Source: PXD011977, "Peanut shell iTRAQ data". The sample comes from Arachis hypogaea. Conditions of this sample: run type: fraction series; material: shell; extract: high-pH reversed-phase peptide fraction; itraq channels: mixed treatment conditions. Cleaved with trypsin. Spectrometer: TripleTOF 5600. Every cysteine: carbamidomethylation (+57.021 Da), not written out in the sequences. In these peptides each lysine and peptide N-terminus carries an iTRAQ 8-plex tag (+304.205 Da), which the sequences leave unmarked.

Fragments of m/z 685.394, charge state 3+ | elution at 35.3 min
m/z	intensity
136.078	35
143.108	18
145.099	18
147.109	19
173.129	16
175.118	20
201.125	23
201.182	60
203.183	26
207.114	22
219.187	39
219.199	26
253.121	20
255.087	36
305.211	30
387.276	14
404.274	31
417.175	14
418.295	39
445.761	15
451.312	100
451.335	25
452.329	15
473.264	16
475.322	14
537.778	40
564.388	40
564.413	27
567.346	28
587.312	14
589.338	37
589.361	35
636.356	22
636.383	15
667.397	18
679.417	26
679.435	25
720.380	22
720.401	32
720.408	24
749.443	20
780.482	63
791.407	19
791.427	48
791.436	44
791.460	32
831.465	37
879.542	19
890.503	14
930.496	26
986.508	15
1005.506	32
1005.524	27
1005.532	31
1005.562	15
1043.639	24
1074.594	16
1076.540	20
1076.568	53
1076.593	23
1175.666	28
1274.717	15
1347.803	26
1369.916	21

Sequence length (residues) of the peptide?
Its length is 14 residues.

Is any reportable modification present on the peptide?
Yes (deamidation on N12).

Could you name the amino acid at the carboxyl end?
Lysine [K].

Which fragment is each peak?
{"451.312": "y1", "780.482": "y4", "1076.568": "b8", "791.436": "b5", "589.361": "b3", "720.401": "b4", "1005.532": "b7", "305.211": "whole tag", "564.413": "y2", "679.435": "y3", "879.542": "y5", "1274.717": "b10", "475.322": "b2", "890.503": "b6"}

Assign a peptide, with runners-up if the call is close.
GINMAVDAVVTN(deam)LK 95%

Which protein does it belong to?
Chaperonin CPN60-2 (Ahy_B09g098392, A0A444XRR7), residues 150 to 163; the same sequence is also encoded elsewhere (other genes: 3).